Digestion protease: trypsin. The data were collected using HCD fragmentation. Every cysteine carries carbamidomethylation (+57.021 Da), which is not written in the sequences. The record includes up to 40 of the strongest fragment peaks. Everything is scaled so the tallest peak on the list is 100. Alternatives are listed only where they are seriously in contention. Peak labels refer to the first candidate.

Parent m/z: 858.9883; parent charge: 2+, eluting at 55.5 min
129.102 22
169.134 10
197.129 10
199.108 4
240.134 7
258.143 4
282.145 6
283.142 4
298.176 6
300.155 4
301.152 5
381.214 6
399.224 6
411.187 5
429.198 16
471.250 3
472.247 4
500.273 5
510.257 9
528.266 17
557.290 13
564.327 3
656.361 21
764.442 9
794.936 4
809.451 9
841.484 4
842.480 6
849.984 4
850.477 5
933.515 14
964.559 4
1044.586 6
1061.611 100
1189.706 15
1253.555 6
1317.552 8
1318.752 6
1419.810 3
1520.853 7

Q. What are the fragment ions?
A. y4+ (564.327) | y6+ (764.442) | y8+ (964.559) | y9+ (1061.611) | y10+ (1189.706) | y11+ (1318.752) | y13+ (1520.853) | y14++ (809.451) | b2+ (197.129) | b3+ (298.176) | b4+ (399.224) | b5+ (528.266) | b6+ (656.361) | y1-H2O+ (129.102) | y9-NH3+ (1044.586) | b4-H2O+ (381.214) | b5-H2O+ (510.257) | a2+ (169.134) | a5+ (500.273) | p-H2O++ (849.984) | p-NH3++ (850.477) | internal PT (199.108) | internal EK-H2O (240.134) | internal EK (258.143) | internal PTT-H2O (282.145) | internal PTT (300.155) | internal PTTE (429.198) | internal PTTEK (557.290)

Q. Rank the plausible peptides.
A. VPTTEKPTVTVNFRK (0.99)

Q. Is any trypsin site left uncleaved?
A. 1 found, after R14.

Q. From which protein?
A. Eukaryotic translation initiation factor 4 gamma 1 (EIF4G1, Q04637), residues 827 to 841.